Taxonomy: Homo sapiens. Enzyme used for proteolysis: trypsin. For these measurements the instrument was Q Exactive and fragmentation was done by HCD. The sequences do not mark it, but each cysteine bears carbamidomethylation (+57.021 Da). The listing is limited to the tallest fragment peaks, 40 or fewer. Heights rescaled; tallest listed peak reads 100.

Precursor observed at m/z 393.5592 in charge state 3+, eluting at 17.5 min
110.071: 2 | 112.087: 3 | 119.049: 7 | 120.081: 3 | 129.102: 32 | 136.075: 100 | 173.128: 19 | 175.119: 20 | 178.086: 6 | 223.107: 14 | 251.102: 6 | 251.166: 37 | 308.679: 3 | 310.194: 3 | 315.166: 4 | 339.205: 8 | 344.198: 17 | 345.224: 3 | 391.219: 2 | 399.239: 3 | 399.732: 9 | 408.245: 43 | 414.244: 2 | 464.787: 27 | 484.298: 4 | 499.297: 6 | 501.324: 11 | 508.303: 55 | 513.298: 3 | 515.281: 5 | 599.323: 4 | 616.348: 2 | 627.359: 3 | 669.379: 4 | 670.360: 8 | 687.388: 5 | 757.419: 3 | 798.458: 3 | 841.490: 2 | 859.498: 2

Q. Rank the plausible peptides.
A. YSIKADGLRR, probability 0.99

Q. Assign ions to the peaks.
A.
mz,ion
175.119,y1
501.324,y4
251.166,y4 2+
616.348,y5
308.679,y5 2+
687.388,y6
344.198,y6 2+
408.245,y7 2+
464.787,y8 2+
310.194,y8 3+
508.303,y9 2+
339.205,y9 3+
251.102,b2
484.298,y4-NH3
599.323,y5-NH3
669.379,y6-H2O
670.360,y6-NH3
798.458,y7-NH3
399.239,y7-H2O 2+
399.732,y7-NH3 2+
499.297,y9-H2O 2+
223.107,a2
315.166,internal KAD
112.087,imm R-NH3
136.075,imm Y